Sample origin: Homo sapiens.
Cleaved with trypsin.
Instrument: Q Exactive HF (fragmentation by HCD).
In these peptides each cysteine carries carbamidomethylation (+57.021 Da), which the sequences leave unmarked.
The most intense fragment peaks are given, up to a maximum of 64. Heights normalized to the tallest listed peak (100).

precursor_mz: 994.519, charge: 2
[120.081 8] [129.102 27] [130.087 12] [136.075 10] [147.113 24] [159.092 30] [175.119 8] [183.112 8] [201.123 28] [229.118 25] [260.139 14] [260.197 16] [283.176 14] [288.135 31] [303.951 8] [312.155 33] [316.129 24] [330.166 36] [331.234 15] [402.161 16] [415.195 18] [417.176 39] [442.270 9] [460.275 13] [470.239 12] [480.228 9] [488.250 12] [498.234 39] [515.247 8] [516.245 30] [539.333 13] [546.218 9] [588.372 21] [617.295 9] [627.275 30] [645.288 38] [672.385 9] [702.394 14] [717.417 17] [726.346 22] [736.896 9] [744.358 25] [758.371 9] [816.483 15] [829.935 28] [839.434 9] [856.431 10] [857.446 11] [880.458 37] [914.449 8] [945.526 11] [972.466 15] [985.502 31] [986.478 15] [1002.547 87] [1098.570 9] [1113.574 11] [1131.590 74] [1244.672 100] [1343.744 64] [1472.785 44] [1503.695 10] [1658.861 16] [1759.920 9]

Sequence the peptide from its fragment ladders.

The precursor m/z of 994.519 at charge 2+ translates to a neutral mass of 1987.023 Da.

y series | from C-terminus | start H2O + H+ (19.018):
y1 147.113: +128.095 = K
y2 260.197: +113.084 = L/I
y3 331.234: +71.037 = A
y4 460.275: +129.041 = E
y5 588.372: +128.097 = K
y6 717.417: +129.045 = E
y7 816.483: +99.066 = V
y8 945.526: +129.043 = E
y9 1002.547: +57.021 = G
y10 1131.590: +129.043 = E
y11 1244.672: +113.082 = L/I
y12 1343.744: +99.072 = V
y13 1472.785: +129.041 = E
y14 1658.861: +186.076 = W
y15 1759.920: +101.059 = T
Final y -> MH+: 228.11 = a gap (could be D + L/I, or E + V, or M + P, in either order)

b series | from N-terminus | start H+ (1.007):
b2 229.118: +228.111 = a gap (could be D + L/I, or E + V, or M + P, in either order)
b3 330.166: +101.048 = T
b4 516.245: +186.079 = W
b5 645.288: +129.043 = E
b6 744.358: +99.070 = V
b7 857.446: +113.088 = L/I
b8 986.478: +129.032 = E

Reading, N- to C-terminus: {228.111}TWEVLEGEVEKEALK (unresolved stretches are given as masses). Leu and Ile weigh the same, so both are written L.

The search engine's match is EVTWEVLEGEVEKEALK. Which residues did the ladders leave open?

228.111 Da is EV, whose residues add up to 228.111.
Its calculated mass is 1987.015 Da, and the precursor gives 1987.023.

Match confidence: 0.99
Explained peaks:
y_1: 147.113
y_2: 260.197
y_3: 331.234
y_4: 460.275
y_5: 588.372
y_6: 717.417
y_7: 816.483
y_8: 945.526
y_9: 1002.547
y_10: 1131.590
y_11: 1244.672
y_12: 1343.744
y_13: 1472.785
y_13^2: 736.896
y_14: 1658.861
y_14^2: 829.935
y_15: 1759.920
y_15^2: 880.458
b_2: 229.118
b_3: 330.166
b_4: 516.245
b_5: 645.288
b_6: 744.358
b_7: 857.446
b_8: 986.478
y_1-H2O: 129.102
y_1-NH3: 130.087
y_4-H2O: 442.270
y_10-H2O: 1113.574
b_3-H2O: 312.155
b_4-H2O: 498.234
b_5-H2O: 627.275
b_6-H2O: 726.346
b_7-H2O: 839.434
a_2: 201.123
a_4: 488.250
a_5: 617.295
precursor-H2O^2: 985.502
internal TW-CO: 260.139
internal TW: 288.135
internal WE: 316.129
internal WEV: 415.195
internal TWE: 417.176
imm W: 159.092